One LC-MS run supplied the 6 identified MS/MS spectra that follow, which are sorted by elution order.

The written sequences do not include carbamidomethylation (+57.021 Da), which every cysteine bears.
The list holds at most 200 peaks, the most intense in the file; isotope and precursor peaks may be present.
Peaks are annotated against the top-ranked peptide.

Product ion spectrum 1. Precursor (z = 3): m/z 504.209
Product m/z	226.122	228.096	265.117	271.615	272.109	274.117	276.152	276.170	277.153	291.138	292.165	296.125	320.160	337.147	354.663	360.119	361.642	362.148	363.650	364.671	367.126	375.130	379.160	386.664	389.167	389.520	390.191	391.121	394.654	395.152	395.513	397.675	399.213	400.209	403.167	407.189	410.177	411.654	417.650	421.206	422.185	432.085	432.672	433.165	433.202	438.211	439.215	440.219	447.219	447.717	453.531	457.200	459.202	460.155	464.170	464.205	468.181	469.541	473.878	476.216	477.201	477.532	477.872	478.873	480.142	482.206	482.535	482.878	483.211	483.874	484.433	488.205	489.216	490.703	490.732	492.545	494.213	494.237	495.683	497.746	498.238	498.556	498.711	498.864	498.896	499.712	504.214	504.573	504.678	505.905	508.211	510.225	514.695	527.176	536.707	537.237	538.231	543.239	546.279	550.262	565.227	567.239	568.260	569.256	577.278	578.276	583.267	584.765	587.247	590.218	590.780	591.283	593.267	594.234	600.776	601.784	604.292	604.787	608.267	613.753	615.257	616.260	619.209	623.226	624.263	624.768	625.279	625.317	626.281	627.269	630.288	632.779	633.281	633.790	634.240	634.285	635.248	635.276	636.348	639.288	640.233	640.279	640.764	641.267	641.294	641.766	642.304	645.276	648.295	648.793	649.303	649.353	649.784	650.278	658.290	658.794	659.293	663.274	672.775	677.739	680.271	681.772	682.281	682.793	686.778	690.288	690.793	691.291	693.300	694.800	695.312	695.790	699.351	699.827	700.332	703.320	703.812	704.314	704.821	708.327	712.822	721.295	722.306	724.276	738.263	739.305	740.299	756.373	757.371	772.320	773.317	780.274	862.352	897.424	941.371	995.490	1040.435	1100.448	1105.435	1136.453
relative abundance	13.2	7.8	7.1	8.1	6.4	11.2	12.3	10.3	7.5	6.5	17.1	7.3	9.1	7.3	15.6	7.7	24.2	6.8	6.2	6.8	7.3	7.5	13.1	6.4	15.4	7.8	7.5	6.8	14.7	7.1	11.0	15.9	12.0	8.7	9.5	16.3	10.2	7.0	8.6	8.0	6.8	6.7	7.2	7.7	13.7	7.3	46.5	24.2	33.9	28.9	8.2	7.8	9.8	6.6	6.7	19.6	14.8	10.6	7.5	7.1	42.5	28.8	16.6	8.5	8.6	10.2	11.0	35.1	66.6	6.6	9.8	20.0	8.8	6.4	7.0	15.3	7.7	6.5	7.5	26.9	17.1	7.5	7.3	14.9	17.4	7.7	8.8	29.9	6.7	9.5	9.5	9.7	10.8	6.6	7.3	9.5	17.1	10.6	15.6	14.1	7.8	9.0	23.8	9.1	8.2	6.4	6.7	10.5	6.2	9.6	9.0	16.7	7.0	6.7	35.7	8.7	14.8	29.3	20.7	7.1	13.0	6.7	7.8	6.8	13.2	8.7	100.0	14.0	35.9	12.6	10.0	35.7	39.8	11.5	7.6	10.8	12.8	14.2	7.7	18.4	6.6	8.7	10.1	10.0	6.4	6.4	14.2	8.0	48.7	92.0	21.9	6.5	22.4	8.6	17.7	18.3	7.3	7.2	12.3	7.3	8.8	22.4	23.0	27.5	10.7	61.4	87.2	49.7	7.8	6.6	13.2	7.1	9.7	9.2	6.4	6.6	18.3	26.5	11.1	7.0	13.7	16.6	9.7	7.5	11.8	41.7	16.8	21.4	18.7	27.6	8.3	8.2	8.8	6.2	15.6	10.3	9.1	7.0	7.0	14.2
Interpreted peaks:
m/z 276.152: y(2)+
m/z 439.215: y(3)+
m/z 568.260: y(4)+
m/z 625.279: y(5)+
m/z 772.320: y(6)+
m/z 386.664: y(6)++
m/z 1136.453: y(9)+
m/z 632.779: y(10)++
m/z 690.288: y(11)++
m/z 538.231: b(4)+
m/z 739.305: b(6)+
m/z 536.707: b(9)++
m/z 682.281: b(11)++
m/z 421.206: y(3)-H2O+
m/z 422.185: y(3)-NH3+
m/z 354.663: y(6)-CH4SO++
m/z 600.776: y(10)-CH4SO++
m/z 624.263: y(10)-NH3++
m/z 658.290: y(11)-CH4SO++
m/z 681.772: y(11)-NH3++
m/z 721.295: b(6)-H2O+
m/z 361.642: b(6)-NH3++
m/z 482.878: precursor-CH4SO+++
m/z 407.189: DKY internal
m/z 440.219: y(3)+ iso1
m/z 624.768: y(10)-NH3++ iso1
m/z 626.281: y(5)+ iso1
m/z 633.281: y(10)++ iso1
m/z 658.794: y(11)-CH4SO++ iso1
m/z 659.293: y(11)-CH4SO++ iso2
m/z 690.793: y(11)++ iso1
m/z 691.291: y(11)++ iso2
m/z 773.317: y(6)+ iso1
First choice: MDKYSNM(ox)GEYKE
Match probability: 99%
Also possible: nothing close
Monoisotopic mass: 1509.6116 Da | Observed mass: 1509.605 Da

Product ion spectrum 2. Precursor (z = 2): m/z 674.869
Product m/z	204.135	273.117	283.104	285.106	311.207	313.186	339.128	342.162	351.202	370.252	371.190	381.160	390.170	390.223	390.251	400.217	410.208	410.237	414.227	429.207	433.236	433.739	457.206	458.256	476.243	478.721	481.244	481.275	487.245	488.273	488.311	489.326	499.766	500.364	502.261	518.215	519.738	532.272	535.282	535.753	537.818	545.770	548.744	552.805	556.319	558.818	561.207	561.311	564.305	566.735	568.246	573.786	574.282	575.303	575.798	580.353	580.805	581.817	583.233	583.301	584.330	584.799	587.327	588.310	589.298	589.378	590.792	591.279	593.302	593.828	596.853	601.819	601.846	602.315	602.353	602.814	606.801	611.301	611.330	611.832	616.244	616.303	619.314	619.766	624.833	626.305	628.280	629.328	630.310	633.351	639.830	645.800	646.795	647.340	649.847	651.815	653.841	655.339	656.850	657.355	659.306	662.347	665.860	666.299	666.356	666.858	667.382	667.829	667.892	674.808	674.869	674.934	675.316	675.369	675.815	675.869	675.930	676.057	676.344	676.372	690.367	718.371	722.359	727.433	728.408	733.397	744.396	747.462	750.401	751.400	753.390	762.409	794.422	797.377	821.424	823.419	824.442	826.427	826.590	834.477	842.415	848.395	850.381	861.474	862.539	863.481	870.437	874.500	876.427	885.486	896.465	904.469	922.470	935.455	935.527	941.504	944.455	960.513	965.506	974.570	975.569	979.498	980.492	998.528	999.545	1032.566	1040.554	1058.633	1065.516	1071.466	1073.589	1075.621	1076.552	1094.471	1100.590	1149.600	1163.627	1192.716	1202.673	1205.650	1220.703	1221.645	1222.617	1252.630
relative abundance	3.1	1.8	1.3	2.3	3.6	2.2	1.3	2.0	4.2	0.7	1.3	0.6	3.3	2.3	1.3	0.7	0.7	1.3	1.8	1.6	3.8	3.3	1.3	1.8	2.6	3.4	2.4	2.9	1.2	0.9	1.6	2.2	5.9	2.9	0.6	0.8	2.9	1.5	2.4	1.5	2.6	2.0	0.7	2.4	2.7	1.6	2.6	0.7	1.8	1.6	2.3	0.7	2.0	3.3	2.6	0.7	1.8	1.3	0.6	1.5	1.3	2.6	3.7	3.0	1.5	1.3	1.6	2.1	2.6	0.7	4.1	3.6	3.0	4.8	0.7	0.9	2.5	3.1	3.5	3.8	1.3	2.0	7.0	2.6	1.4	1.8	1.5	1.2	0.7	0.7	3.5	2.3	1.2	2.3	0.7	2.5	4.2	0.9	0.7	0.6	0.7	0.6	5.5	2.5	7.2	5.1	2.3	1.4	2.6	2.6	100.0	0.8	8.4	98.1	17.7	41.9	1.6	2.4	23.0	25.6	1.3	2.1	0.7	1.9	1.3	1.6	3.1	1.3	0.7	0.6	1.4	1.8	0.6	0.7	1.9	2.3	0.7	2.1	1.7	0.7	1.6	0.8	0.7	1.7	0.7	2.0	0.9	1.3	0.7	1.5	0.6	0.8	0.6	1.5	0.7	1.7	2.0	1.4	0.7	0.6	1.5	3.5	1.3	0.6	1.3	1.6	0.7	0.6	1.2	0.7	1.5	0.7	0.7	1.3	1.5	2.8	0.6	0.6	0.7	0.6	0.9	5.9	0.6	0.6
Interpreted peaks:
m/z 351.202: y(3)+
m/z 587.327: y(5)+
m/z 750.401: y(6)+
m/z 821.424: y(7)+
m/z 922.470: y(8)+
m/z 979.498: y(9)+
m/z 1149.600: y(11)+
m/z 575.303: y(11)++
m/z 762.409: b(8)+
m/z 861.474: b(9)+
m/z 998.528: b(10)+
m/z 499.766: b(10)++
m/z 601.819: b(12)++
m/z 904.469: y(8)-H2O+
m/z 481.244: y(9)-H2O++
m/z 602.315: y(12)-NH3++
m/z 410.237: b(5)-NH3+
m/z 744.396: b(8)-H2O+
m/z 593.302: b(12)-NH3++
m/z 665.860: precursor-H2O++
m/z 666.356: precursor-NH3++
m/z 674.869: precursor++
m/z 602.814: y(12)-NH3++ iso1
m/z 666.858: precursor-NH3++ iso1
m/z 675.369: precursor++ iso1
m/z 675.869: precursor++ iso2
m/z 751.400: y(6)+ iso1
First choice: KAGLGTAYVHGFK
Match probability: 98%
Also possible: nothing close
Monoisotopic mass: 1347.7299 Da | Observed mass: 1347.723 Da

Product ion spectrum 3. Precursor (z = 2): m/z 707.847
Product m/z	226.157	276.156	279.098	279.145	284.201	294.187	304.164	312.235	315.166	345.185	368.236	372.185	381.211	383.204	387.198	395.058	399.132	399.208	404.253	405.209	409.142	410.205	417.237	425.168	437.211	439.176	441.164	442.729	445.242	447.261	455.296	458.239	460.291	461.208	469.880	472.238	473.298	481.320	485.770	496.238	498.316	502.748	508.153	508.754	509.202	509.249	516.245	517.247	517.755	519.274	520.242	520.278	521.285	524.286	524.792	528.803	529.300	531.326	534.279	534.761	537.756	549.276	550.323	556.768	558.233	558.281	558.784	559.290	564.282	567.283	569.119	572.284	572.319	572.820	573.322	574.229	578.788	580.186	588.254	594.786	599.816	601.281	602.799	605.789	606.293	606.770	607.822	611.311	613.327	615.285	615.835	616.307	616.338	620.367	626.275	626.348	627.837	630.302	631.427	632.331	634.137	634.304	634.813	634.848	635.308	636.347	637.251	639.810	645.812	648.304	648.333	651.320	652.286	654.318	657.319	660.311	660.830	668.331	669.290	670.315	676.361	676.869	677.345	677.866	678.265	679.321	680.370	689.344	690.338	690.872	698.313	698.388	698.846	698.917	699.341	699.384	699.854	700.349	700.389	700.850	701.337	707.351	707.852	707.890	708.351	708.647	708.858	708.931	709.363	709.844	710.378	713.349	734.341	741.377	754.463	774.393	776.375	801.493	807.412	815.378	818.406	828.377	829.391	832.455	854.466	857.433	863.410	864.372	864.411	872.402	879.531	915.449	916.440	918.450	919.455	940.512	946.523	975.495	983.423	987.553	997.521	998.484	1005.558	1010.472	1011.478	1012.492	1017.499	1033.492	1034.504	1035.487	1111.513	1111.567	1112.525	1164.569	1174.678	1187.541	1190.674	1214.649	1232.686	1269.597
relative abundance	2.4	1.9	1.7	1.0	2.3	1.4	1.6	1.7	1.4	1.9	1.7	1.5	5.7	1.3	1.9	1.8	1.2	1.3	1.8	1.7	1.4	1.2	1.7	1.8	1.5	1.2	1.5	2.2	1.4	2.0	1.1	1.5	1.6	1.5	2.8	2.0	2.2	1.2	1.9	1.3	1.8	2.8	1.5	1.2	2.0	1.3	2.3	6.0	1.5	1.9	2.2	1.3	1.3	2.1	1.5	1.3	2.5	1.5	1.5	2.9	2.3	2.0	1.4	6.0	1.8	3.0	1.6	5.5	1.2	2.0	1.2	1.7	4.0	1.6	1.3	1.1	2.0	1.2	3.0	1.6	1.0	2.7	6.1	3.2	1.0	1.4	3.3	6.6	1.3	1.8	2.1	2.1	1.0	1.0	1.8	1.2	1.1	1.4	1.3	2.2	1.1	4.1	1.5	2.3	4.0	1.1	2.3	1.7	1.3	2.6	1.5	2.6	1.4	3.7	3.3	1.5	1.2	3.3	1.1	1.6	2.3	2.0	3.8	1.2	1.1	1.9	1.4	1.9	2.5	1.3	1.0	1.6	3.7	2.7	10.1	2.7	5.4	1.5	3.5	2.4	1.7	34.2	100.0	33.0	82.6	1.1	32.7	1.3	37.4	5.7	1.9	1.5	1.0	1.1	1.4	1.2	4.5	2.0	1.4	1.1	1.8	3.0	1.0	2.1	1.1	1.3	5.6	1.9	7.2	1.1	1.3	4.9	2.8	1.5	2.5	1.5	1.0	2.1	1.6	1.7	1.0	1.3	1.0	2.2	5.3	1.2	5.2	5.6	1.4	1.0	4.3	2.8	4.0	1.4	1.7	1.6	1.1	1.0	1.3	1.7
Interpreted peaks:
m/z 276.156: y(2)+
m/z 404.253: y(3)+
m/z 519.274: y(4)+
m/z 776.375: y(6)+
m/z 863.410: y(7)+
m/z 1010.472: y(8)+
m/z 1111.513: y(9)+
m/z 605.789: y(10)++
m/z 634.304: y(11)++
m/z 304.164: b(3)+
m/z 405.209: b(4)+
m/z 630.302: y(5)-NH3+
m/z 387.198: b(4)-H2O+
m/z 626.275: b(11)-NH3++
m/z 698.846: precursor-H2O++
m/z 699.341: precursor-NH3++
m/z 520.278: y(4)+ iso1
m/z 606.293: y(10)++ iso1
m/z 1112.525: y(9)+ iso1
First choice: FGVTFSEQDKEK
Match probability: 99%
Also possible: nothing close
Monoisotopic mass: 1413.6776 Da | Observed mass: 1413.679 Da

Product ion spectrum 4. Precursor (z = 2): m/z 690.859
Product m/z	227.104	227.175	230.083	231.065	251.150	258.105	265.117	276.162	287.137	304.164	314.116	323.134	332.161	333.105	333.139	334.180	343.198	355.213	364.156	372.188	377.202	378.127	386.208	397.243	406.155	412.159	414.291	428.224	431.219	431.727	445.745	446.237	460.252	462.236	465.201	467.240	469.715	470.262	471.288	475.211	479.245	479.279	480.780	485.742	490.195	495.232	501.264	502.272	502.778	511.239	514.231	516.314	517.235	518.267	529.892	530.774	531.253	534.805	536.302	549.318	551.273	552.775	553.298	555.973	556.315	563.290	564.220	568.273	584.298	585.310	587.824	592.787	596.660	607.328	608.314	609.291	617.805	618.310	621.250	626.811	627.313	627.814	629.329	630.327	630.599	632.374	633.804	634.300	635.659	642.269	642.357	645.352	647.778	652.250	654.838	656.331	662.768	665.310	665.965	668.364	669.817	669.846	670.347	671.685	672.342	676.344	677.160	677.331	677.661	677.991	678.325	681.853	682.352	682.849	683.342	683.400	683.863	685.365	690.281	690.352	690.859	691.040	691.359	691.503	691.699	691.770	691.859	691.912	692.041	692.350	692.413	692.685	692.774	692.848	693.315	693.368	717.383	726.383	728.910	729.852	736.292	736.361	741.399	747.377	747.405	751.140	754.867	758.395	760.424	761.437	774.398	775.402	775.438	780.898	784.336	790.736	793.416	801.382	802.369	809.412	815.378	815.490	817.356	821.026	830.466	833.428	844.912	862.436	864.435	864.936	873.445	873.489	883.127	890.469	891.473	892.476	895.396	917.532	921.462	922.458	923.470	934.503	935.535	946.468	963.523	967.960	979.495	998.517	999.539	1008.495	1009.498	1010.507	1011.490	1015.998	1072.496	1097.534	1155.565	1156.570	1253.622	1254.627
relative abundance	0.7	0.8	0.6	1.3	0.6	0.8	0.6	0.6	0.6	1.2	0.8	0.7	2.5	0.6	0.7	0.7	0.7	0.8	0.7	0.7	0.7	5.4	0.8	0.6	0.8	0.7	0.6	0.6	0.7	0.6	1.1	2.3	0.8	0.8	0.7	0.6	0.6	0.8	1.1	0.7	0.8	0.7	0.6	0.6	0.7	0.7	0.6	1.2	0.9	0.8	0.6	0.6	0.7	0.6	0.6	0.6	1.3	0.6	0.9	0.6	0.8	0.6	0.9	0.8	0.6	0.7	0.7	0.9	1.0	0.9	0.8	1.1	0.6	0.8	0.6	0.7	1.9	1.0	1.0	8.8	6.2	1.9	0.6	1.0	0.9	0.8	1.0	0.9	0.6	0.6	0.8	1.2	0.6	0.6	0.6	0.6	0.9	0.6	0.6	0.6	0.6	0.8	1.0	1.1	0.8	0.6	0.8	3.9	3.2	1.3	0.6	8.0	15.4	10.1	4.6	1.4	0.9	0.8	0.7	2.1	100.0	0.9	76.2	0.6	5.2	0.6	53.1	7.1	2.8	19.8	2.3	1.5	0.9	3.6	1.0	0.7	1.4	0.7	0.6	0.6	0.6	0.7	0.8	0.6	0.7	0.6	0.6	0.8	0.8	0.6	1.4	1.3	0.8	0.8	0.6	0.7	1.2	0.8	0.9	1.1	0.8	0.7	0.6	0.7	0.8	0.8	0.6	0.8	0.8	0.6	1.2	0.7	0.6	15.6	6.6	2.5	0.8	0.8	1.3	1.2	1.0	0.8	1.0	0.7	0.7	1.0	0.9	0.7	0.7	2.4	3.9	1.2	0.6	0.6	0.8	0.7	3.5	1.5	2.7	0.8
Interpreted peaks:
m/z 304.164: y(2)+
m/z 516.314: y(4)+
m/z 645.352: y(5)+
m/z 774.398: y(6)+
m/z 921.462: y(7)+
m/z 1008.495: y(8)+
m/z 1155.565: y(9)+
m/z 626.811: y(10)++
m/z 460.252: b(4)+
m/z 607.328: b(5)+
m/z 736.361: b(6)+
m/z 287.137: y(2)-NH3+
m/z 386.208: y(3)-NH3+
m/z 617.805: y(10)-H2O++
m/z 355.213: b(3)-H2O+
m/z 530.774: b(9)-NH3++
m/z 681.853: precursor-H2O++
m/z 682.352: precursor-NH3++
m/z 690.859: precursor++
m/z 332.161: PFS internal
m/z 618.310: y(10)-H2O++ iso1
m/z 627.313: y(10)++ iso1
m/z 627.814: y(10)++ iso2
m/z 682.849: precursor-NH3++ iso1
m/z 691.359: precursor++ iso1
m/z 775.402: y(6)+ iso1
m/z 922.458: y(7)+ iso1
m/z 1156.570: y(9)+ iso1
First choice: KPFSFEELVER
Match probability: 99%
Also possible: nothing close
Monoisotopic mass: 1379.7085 Da | Observed mass: 1379.703 Da

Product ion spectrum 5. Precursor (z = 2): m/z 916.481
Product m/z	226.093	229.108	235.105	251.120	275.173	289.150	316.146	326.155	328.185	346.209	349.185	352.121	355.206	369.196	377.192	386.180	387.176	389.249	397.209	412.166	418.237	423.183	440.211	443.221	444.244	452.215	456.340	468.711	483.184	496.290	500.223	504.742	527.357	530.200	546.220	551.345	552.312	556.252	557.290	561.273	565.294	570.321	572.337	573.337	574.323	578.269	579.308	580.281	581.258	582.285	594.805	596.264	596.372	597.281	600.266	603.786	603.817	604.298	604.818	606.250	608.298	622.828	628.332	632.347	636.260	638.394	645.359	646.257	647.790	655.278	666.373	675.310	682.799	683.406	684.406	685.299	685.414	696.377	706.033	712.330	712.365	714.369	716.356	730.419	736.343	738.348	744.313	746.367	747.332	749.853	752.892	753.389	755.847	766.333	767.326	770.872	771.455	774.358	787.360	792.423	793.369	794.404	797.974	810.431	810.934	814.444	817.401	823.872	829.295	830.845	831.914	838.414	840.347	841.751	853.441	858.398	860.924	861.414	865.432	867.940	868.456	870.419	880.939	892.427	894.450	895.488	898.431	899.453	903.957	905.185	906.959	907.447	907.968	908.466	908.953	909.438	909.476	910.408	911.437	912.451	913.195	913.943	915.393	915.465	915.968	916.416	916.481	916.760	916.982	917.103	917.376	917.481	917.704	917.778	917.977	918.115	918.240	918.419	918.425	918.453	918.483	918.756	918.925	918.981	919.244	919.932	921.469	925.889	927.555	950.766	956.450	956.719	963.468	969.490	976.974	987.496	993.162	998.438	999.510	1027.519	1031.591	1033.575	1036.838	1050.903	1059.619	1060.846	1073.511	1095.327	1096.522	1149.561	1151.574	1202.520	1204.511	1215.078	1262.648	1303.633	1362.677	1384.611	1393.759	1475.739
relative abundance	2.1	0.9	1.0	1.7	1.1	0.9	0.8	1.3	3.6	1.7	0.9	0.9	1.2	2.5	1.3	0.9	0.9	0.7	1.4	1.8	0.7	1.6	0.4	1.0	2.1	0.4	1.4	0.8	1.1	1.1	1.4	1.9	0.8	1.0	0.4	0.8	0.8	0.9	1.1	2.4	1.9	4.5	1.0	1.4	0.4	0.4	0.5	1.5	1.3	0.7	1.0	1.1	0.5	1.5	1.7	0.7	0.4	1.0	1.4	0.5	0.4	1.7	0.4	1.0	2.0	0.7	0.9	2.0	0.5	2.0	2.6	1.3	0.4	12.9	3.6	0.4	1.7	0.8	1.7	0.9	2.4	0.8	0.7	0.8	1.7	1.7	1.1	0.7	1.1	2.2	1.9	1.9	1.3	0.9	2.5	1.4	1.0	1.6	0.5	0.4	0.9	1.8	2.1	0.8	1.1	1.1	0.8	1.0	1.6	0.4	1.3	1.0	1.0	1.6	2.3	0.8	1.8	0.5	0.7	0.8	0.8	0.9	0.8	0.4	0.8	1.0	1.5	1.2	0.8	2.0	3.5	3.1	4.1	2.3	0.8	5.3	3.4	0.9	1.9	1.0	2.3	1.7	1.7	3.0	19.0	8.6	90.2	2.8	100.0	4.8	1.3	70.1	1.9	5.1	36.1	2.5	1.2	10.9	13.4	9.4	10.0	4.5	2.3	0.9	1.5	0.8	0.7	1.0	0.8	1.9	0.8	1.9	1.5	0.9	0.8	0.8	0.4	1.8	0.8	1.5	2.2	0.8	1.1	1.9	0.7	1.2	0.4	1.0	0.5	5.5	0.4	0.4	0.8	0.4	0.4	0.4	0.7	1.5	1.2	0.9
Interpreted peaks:
m/z 275.173: y(2)+
m/z 346.209: y(3)+
m/z 574.323: y(5)+
m/z 645.359: y(6)+
m/z 792.423: y(7)+
m/z 921.469: y(8)+
m/z 1149.561: y(10)+
m/z 1262.648: y(11)+
m/z 752.892: y(13)++
m/z 328.185: b(3)+
m/z 570.321: b(5)+
m/z 683.406: b(6)+
m/z 557.290: y(5)-NH3+
m/z 628.332: y(6)-NH3+
m/z 622.828: y(11)-H2O++
m/z 552.312: b(5)-H2O+
m/z 666.373: b(6)-NH3+
m/z 907.968: precursor-NH3++
m/z 916.481: precursor++
m/z 684.406: b(6)+ iso1
m/z 685.414: b(6)+ iso2
m/z 753.389: y(13)++ iso1
m/z 908.466: precursor-NH3++ iso1
m/z 916.982: precursor++ iso1
m/z 917.481: precursor++ iso2
m/z 917.977: precursor++ iso3
First choice: DVLNKLPMEFAVEAQK
Match probability: 90%
Also possible: nothing close
Monoisotopic mass: 1830.9550 Da | Observed mass: 1830.947 Da

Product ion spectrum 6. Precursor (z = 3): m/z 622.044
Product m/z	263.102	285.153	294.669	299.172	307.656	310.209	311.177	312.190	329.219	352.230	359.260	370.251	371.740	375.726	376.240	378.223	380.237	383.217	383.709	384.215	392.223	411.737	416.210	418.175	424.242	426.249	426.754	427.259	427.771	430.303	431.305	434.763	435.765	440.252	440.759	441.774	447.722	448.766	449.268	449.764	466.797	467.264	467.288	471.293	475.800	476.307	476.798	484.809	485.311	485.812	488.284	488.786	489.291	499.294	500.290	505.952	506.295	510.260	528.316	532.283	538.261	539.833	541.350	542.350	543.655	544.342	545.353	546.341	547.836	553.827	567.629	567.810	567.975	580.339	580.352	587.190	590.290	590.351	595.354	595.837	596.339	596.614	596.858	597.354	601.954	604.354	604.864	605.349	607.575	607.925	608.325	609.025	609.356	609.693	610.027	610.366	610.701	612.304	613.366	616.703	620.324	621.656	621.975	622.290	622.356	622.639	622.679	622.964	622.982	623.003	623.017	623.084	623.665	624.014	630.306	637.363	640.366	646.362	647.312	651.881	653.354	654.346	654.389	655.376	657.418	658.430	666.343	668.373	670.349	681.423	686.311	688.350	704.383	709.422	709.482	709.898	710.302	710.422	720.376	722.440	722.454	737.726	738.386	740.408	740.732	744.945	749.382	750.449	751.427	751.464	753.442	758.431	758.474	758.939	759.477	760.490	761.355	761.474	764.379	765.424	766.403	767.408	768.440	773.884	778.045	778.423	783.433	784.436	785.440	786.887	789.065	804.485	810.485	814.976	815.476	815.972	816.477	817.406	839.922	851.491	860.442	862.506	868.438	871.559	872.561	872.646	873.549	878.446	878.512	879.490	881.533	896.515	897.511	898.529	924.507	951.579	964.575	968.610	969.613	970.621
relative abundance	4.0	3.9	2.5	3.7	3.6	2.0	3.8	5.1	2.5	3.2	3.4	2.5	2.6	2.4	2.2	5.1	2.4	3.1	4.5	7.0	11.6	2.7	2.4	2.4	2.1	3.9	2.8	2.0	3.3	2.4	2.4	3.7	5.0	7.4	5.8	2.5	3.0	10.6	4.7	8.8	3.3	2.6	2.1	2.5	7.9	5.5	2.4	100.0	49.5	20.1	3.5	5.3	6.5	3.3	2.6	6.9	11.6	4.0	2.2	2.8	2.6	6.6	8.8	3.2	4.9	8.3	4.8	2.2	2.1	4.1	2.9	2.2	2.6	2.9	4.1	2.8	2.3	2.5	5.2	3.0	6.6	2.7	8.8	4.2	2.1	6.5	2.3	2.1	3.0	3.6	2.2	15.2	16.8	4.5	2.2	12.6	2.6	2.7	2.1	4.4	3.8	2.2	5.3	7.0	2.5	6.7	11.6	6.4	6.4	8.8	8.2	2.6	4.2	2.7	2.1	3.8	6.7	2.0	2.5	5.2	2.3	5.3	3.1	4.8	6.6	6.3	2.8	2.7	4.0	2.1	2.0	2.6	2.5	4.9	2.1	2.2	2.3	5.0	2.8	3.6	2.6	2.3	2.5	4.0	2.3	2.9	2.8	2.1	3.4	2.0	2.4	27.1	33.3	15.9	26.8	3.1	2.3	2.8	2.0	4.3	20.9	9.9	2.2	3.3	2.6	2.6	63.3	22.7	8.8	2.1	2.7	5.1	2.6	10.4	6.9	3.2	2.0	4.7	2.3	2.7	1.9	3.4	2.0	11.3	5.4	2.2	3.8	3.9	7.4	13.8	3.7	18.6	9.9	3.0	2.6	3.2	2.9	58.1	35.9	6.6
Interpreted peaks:
m/z 359.260: y(3)+
m/z 430.303: y(4)+
m/z 544.342: y(5)+
m/z 329.219: y(6)++
m/z 758.474: y(7)+
m/z 871.559: y(8)+
m/z 968.610: y(9)+
m/z 484.809: y(9)++
m/z 541.350: y(10)++
m/z 804.485: y(15)++
m/z 654.389: b(6)+
m/z 783.433: b(7)+
m/z 392.223: b(7)++
m/z 896.515: b(8)+
m/z 448.766: b(8)++
m/z 553.827: b(10)++
m/z 604.354: b(11)++
m/z 753.442: b(14)++
m/z 427.771: y(8)-NH3++
m/z 951.579: y(9)-NH3+
m/z 475.800: y(9)-H2O++
m/z 352.230: b(3)-H2O+
m/z 467.264: b(4)-NH3+
m/z 580.339: b(5)-NH3+
m/z 637.363: b(6)-NH3+
m/z 765.424: b(7)-H2O+
m/z 766.403: b(7)-NH3+
m/z 383.217: b(7)-H2O++
m/z 383.709: b(7)-NH3++
m/z 878.512: b(8)-H2O+
m/z 879.490: b(8)-NH3+
m/z 440.252: b(8)-NH3++
m/z 488.284: b(9)-H2O++
m/z 595.354: b(11)-H2O++
m/z 595.837: b(11)-NH3++
m/z 285.153: NLG internal
m/z 299.172: LNA internal
m/z 312.190: PLT internal
m/z 449.268: b(8)++ iso1
m/z 485.311: y(9)++ iso1
m/z 485.812: y(9)++ iso2
m/z 759.477: y(7)+ iso1
m/z 767.408: b(7)-NH3+ iso1
m/z 784.436: b(7)+ iso1
m/z 785.440: b(7)+ iso2
m/z 872.561: y(8)+ iso1
m/z 897.511: b(8)+ iso1
m/z 969.613: y(9)+ iso1
m/z 970.621: y(9)+ iso2
First choice: QKINLGELPLTLNAVLK
Match probability: 99%
Also possible: nothing close
Monoisotopic mass: 1863.1193 Da | Observed mass: 1863.110 Da

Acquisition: The material is from Flavobacterium sp. F52. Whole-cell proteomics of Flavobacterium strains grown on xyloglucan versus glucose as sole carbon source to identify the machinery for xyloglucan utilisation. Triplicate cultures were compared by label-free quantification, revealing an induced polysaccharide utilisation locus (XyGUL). Experimental condition: strain: DSM2064 (UW101); material: whole cells; medium: minimal A medium with glucose. The digesting enzyme was trypsin. Measurements were performed with Orbitrap Fusion as the instrument.